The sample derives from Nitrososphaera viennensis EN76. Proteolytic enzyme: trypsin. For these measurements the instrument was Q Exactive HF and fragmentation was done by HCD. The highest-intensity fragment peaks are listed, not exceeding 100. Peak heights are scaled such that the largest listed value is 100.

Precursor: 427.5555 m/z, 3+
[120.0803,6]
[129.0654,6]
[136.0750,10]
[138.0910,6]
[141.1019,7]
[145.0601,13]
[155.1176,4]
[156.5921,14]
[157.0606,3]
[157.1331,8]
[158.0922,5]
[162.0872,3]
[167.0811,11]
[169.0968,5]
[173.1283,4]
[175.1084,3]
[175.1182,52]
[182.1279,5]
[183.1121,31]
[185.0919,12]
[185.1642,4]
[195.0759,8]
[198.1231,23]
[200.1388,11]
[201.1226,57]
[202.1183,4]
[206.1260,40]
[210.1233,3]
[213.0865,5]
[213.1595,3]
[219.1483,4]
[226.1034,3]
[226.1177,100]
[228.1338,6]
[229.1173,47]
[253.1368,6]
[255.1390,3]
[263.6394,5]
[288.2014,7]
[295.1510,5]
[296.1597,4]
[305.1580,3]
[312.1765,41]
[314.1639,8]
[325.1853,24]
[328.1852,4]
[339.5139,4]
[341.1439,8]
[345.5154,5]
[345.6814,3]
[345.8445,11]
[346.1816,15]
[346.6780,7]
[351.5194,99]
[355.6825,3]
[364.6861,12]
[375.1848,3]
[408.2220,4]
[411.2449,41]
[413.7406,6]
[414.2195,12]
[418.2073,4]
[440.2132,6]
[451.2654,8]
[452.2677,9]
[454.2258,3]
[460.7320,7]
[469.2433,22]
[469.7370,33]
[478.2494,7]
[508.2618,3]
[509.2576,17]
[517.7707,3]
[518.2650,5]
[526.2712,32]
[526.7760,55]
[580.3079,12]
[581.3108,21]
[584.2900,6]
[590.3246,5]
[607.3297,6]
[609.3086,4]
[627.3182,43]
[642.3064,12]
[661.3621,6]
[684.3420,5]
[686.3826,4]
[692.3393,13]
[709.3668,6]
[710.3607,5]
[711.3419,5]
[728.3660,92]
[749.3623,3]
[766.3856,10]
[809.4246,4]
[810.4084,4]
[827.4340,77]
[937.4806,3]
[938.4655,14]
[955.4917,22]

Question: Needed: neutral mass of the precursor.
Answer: 1279.645 Da, which is the difference m/z − 1.00728 multiplied by 3.

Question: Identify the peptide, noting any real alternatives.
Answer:
1. IDPQVTTDVHR, probability 99%

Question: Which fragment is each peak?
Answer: 175.12 is y1, 312.18 is y2, 156.59 is y2(2+), 411.24 is y3, 206.13 is y3(2+), 526.27 is y4, 263.64 is y4(2+), 627.32 is y5, 314.16 is y5(2+), 728.37 is y6, 364.69 is y6(2+), 827.43 is y7, 414.22 is y7(2+), 955.49 is y8, 478.25 is y8(2+), 526.78 is y9(2+), 351.52 is y9(3+), 584.29 is y10(2+), 229.12 is b2, 454.23 is b4, 158.09 is y1-NH3, 295.15 is y2-NH3, 508.26 is y4-H2O, 609.31 is y5-H2O, 305.16 is y5-H2O(2+), 710.36 is y6-H2O, 711.34 is y6-NH3, 355.68 is y6-H2O(2+), 809.42 is y7-H2O, 810.41 is y7-NH3, 937.48 is y8-H2O, 938.47 is y8-NH3, 469.24 is y8-H2O(2+), 469.74 is y8-NH3(2+), 517.77 is y9-H2O(2+), 518.27 is y9-NH3(2+), 201.12 is a2, 185.09 is DP-CO internal, 198.12 is PQ-CO internal, 200.14 is QV-CO internal, 213.09 is DP internal, 226.12 is PQ internal, 228.13 is QV internal, 325.19 is PQV internal, 341.14 is DPQ internal, 440.21 is DPQV internal, 642.31 is PQVTTD internal